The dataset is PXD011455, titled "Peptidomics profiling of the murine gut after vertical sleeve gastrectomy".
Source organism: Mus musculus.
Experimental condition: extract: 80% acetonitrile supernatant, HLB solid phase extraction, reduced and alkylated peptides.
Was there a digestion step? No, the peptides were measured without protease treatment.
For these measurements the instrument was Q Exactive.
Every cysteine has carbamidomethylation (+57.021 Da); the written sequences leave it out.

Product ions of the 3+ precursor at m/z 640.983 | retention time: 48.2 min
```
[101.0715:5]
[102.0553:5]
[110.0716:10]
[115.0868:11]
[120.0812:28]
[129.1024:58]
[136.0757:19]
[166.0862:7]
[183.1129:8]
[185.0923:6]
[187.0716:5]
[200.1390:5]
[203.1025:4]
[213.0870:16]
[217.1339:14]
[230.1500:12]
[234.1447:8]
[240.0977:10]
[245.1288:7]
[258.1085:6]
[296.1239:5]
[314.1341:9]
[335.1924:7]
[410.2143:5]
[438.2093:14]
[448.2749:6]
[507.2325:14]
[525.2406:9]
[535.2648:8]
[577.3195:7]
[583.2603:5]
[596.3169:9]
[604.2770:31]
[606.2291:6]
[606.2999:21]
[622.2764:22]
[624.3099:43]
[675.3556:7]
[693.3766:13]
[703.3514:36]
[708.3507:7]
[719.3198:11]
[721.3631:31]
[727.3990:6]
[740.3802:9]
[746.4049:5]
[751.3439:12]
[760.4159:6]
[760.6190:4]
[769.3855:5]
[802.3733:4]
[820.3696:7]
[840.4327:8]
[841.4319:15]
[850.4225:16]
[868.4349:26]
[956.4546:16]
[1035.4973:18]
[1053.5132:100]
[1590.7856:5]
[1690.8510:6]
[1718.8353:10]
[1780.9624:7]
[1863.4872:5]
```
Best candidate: GSGHVSVPFPDTYEITKS
Match confidence: very strong, 99%
Monoisotopic mass: 1919.9265 Da
Backbone bonds with an ion: 12 of 17
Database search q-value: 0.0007
Source protein: Signal peptidase complex subunit 3 (Spcs3, Q6ZWQ7)
Species: Mus musculus
Precursor neutral mass: 1919.927 Da
Residues the ladder does not order: G1-V5, K17-S18
Fragment ions:
m/z 102.0553: imm(E)
m/z 110.0716: imm(H)
m/z 120.0812: imm(F)
m/z 136.0757: imm(Y)
m/z 185.0923: internal PD-CO
m/z 213.0870: internal PD
m/z 217.1339: internal PF-CO
m/z 230.1500: internal TK
m/z 234.1447: y2
m/z 245.1288: internal PF
m/z 296.1239: internal PDT-H2O
m/z 314.1341: internal PDT
m/z 335.1924: y3
m/z 410.2143: a5
m/z 438.2093: b5
m/z 448.2749: y4
m/z 507.2325: b6-H2O
m/z 525.2406: b6
m/z 577.3195: y5
m/z 596.3169: a7
m/z 606.2999: b7-H2O
m/z 624.3099: b7
m/z 703.3514: b8-H2O
m/z 719.3198: internal PDTYEI
m/z 721.3631: b8
m/z 740.3802: y6
m/z 840.4327: a9
m/z 841.4319: y7
m/z 850.4225: b9-H2O
m/z 868.4349: b9
m/z 956.4546: y8
m/z 1035.4973: y9-H2O
m/z 1053.5132: y9